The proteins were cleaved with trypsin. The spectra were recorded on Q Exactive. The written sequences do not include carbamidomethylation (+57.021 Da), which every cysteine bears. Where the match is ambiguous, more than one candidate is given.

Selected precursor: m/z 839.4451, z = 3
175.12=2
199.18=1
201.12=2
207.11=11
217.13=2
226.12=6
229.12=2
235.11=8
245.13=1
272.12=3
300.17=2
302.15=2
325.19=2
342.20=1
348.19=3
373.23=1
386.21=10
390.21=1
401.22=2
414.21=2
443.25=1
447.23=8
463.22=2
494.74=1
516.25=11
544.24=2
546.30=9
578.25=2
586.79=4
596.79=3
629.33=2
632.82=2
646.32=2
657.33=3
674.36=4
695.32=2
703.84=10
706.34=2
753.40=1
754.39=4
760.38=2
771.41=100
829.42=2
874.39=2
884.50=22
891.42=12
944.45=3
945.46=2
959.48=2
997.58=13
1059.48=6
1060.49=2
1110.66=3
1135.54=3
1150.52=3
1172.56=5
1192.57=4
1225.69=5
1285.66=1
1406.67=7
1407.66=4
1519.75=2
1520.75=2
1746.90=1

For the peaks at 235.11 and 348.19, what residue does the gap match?
It works out to 113.08, which fits leucine or isoleucine (L/I) (residue mass 113.08).

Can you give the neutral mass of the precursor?
Mass (neutral) 2515.313 Da, computed as (m/z − 1.00728) × 3.

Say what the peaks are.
{"y(1) +R": 175.12, "y(4) +GSA": 390.21, "y(5) +G": 447.23, "y(6) +V": 546.30, "y(7) +Q": 674.36, "y(8) +P": 771.41, "y(8)^2": 386.21, "y(9) +L": 884.50, "y(10) +L": 997.58, "y(11) +L": 1110.66, "y(12) +D": 1225.69, "b(2) +SF": 235.11, "b(3) +L": 348.19, "b(4) +D": 463.22, "b(5) +D": 578.25, "b(6) +K": 706.34, "b(8) +NA": 891.42, "b(9)^2 +P": 494.74, "b(10) +F": 1135.54, "b(11) +G": 1192.57, "b(11)^2": 596.79, "b(12)^2 +V": 646.32, "b(13) +D": 1406.67, "b(13)^2": 703.84, "b(14) +L": 1519.75, "b(14)^2": 760.38, "y(8)-18": 753.40, "y(8)-17": 754.39, "b(8)-17": 874.39, "b(13)-17^2": 695.32, "a(2)": 207.11, "internal LD-28": 201.12, "internal PF-28": 217.13, "internal PQ": 226.12, "internal LD": 229.12, "internal PF": 245.13, "internal GVD": 272.12, "internal PFG": 302.15, "internal PQV": 325.19, "internal DLL": 342.20, "internal PFGV": 401.22, "internal PFGVD": 516.25, "internal PFGVDL": 629.33, "b(14) iso1": 1520.75}

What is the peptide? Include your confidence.
* SFLDDKNAPFGVDLLLPQVGGSAR: 99%

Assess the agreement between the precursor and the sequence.
A theoretical m/z of 839.4430 puts the error at +2.5 ppm.